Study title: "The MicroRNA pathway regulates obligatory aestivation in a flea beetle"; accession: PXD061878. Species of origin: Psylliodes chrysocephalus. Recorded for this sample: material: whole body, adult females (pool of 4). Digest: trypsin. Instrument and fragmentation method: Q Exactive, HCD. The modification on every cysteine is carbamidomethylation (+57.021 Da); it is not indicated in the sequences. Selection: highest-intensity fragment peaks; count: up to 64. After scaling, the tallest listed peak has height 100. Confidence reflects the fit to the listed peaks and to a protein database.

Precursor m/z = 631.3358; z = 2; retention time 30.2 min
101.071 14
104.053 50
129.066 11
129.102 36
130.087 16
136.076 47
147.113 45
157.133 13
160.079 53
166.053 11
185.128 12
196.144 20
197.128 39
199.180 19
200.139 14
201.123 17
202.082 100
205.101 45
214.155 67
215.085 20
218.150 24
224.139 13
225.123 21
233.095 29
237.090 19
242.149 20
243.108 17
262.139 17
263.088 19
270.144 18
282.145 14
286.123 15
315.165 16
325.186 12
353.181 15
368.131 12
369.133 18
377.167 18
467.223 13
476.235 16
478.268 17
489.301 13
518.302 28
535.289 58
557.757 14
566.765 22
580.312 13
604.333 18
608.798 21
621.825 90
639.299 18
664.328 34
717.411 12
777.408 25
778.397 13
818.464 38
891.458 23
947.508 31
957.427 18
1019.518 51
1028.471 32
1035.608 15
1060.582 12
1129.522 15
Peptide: SNIETIDTGAIK
Assignment confidence: 95%
Other contenders: none
Modifications: none | Formula: C53H92N14O21 | Calculated monoisotopic mass: 1260.6561 Da | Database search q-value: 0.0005 | Protein: Elongation factor 1-delta (PSYICH_LOCUS4409, A0A9P0CMZ4)
Annotation:
129.102,y1-H2O
130.087,y1-NH3
147.113,y1
202.082,b2
315.165,b3
489.301,y5
604.333,y6
717.411,y7
818.464,y8
947.508,y9
1060.582,y10
Likely also present: QLGANLEGPYAK (2+), giving y2 218.150, b2 242.149, y4 478.268, y5 535.289, y6 664.328, y7 777.408, y8 891.458, y10 1019.518